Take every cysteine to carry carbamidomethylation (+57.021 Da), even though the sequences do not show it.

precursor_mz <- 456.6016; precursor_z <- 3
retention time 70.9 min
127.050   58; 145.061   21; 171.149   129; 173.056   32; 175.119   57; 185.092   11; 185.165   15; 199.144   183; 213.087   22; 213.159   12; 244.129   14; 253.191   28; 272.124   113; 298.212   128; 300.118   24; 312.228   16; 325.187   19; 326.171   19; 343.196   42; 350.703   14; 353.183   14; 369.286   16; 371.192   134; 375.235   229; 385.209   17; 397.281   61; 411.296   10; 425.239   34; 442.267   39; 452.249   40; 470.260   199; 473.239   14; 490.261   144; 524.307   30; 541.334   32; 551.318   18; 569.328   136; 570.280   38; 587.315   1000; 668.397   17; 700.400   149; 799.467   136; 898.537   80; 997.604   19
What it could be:
#1 GDVVVVVLPDSIR (confidence 0.99)
Intensity explained: 94%
Backbone bonds with an ion: 10 of 12
Protein's organism: Sordaria macrospora
Assigned peaks:
* 145.061 = a2
* 171.149 = internal-VV-CO
* 173.056 = b2
* 175.119 = y1
* 185.092 = internal-PD-CO
* 185.165 = internal-VL-CO
* 199.144 = internal-VV
* 213.087 = internal-PD
* 213.159 = internal-VL
* 244.129 = a3
* 272.124 = b3
* 298.212 = internal-VVV
* 300.118 = internal-PDS
* 312.228 = internal-VVL
* 326.171 = internal-LPD
* 343.196 = a4
* 350.703 = y6++
* 353.183 = b4-H2O
* 371.192 = b4
* 375.235 = y3
* 397.281 = internal-VVVV
* 411.296 = internal-VVVL
* 425.239 = internal-VLPD
* 442.267 = a5
* 452.249 = b5-H2O
* 470.260 = b5
* 473.239 = y4-NH3
* 490.261 = y4
* 541.334 = a6
* 551.318 = b6-H2O
* 569.328 = b6
* 587.315 = y5
* 668.397 = b7
* 700.400 = y6
* 799.467 = y7
* 898.537 = y8
* 997.604 = y9

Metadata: Sample species: Sordaria macrospora. Conditions of this sample: strain: R19027 (wild type); genotype: wild type; genome: PRJNA391581; material: mycelium; time: 7 days; medium: BMM liquid medium; method: trypsin digestion, pH 8. Proteins were proteolysed with trypsin.